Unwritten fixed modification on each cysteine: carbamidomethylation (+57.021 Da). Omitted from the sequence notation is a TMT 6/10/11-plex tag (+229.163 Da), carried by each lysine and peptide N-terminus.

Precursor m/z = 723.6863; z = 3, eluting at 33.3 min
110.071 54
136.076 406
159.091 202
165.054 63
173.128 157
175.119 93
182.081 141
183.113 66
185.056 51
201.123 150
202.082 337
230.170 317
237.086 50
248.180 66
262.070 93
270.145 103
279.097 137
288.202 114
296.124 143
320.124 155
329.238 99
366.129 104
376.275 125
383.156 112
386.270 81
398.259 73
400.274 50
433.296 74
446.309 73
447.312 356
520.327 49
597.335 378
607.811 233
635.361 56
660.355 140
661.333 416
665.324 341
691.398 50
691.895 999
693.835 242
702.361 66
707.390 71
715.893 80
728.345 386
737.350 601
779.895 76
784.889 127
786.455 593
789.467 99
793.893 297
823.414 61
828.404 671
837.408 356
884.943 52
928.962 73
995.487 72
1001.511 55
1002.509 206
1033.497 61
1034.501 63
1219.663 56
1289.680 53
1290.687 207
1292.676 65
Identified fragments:
* 828.404 = b14-H2O++
* 737.350 = b12++
* 136.076 = Y immonium
* 728.345 = b12-H2O++
* 837.408 = b14++
* 665.324 = b10++
* 230.170 = cleaved tag
* 793.893 = b13++
* 693.835 = b11++
* 607.811 = b9++
* 296.124 = y2
* 182.081 = y1
* 279.097 = y2-NH3
* 784.889 = b13-H2O++
* 383.156 = y3
* 366.129 = y3-NH3
* 386.270 = b1
* 928.962 = b16-NH3++
* 884.943 = b15-H2O++
Best candidate: RPINMNSGDDGSLSISNY (0.99)
Molecular formula: C87[13C]4H146N25[15N]O33S
Matched intensity: 42%
Bond coverage: 10 of 17
Protein: Uncharacterized protein (DQK91_17765, A0A6P1ZCB2)
Protein's organism: Oceanidesulfovibrio marinus
Precursor neutral mass: 2168.037 Da

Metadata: Material from Oceanidesulfovibrio marinus was analysed. A sulfate-reducing bacterium isolated from deep-sea cold seep sediment was grown in sulfate-reducing medium with different added sulfur sources (sulfate, thiosulfate, sulfite, sulfide) or incubated in situ at a cold seep versus the laboratory, and its proteome was compared by TMT-labelled quantitative proteomics. The runs are high-pH reverse-phase fractions of a pooled TMT-labelled peptide mixture. Sample details: run type: fraction series; strain: CS1; material: cells. The protein sample was treated with trypsin for digestion. Precursors were fragmented using HCD; instrument: Q Exactive Plus.